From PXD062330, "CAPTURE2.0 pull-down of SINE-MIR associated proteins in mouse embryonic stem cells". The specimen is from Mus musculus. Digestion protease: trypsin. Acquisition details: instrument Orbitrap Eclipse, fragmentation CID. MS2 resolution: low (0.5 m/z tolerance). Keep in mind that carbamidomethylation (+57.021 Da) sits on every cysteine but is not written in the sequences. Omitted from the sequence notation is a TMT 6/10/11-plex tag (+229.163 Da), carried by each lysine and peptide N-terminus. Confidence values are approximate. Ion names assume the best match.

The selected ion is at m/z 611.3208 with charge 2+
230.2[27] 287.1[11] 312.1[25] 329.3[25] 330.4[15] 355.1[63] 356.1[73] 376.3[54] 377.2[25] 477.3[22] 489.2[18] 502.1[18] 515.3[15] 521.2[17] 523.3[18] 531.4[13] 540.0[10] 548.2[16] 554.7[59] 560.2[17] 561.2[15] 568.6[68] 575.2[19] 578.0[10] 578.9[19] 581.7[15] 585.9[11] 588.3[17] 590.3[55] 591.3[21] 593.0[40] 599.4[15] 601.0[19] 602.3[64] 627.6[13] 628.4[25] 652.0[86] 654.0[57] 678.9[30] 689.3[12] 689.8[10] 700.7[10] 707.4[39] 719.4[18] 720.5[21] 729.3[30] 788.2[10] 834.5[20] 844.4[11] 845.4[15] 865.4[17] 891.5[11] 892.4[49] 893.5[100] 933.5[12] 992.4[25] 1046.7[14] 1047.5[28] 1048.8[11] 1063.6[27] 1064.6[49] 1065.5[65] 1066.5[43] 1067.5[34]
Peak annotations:
ion	m/z
y(3)	329.3
y(4)	515.3
b(1)	287.1
b(3)	521.2
b(4)	707.4
b(5)	893.5
b(7)	1047.5
b(4)-H2O	689.3
precursor-H2O^2+	602.3
Peptide: GFSWWPGR [0.90]
Molecular formula: C57[13C]4H81N14[15N]O12 | Error: -1.9 ppm | Explained intensity: 17% | Protein match: DNA (cytosine-5)-methyltransferase 3A (Dnmt3a, O88508) | Position in protein: 298-305 | Species: Mus musculus